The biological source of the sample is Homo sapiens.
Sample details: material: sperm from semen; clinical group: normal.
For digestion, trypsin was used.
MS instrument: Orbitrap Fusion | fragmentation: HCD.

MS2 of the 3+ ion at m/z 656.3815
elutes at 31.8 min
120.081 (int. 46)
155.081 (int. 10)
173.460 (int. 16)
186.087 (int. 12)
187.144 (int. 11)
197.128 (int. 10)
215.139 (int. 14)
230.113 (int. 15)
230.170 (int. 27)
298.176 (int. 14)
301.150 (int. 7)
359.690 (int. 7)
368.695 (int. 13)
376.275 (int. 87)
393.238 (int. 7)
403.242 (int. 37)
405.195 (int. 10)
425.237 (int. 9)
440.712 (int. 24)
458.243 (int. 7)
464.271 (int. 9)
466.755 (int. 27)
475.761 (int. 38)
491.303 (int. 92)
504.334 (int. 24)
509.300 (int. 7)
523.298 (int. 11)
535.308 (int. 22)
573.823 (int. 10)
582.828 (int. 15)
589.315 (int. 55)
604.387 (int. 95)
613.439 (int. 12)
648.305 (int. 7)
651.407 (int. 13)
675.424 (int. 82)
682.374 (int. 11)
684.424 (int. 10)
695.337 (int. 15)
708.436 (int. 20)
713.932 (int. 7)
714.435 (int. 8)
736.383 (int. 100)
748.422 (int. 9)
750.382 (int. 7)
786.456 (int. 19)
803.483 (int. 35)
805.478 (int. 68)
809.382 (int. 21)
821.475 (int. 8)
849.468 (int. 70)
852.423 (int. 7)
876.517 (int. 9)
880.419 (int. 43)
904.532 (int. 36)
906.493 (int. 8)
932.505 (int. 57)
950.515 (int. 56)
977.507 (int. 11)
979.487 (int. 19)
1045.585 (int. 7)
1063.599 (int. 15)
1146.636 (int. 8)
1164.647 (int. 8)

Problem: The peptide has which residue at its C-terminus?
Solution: K = lysine.

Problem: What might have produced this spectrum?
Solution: [TMT6plex]-STGNFLTLTQAIDK[TMT6plex]
Confidence: firm, 99%
Close rivals: n/a

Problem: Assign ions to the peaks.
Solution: y1 +K[TMT6plex] at 376.275, y2 +D at 491.303, y3 +I at 604.387, y4 +A at 675.424, y5 +Q at 803.483, y6 +T at 904.532, b4 at 589.315, b5 +F at 736.383, b6 +L at 849.468, b7 +T at 950.515, b8 +L at 1063.599, b9 +T at 1164.647, y5-17 at 786.456, y5-18^2+ at 393.238, b7-18 at 932.505, b8-18 at 1045.585, b9-18 at 1146.636, a6 at 821.475, int(LT-28) at 187.144, int(LT-18) at 197.128, int(LT) at 215.139, int(TQ) at 230.113, int(TQA) at 301.150, Imm-F at 120.081, tag ion at 230.170

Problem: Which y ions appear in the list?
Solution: y1, y2, y3, y4, y5 and y6.

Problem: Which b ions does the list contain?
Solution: b4, b5, b6, b7, b8 and b9.

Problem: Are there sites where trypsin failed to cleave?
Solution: None were missed.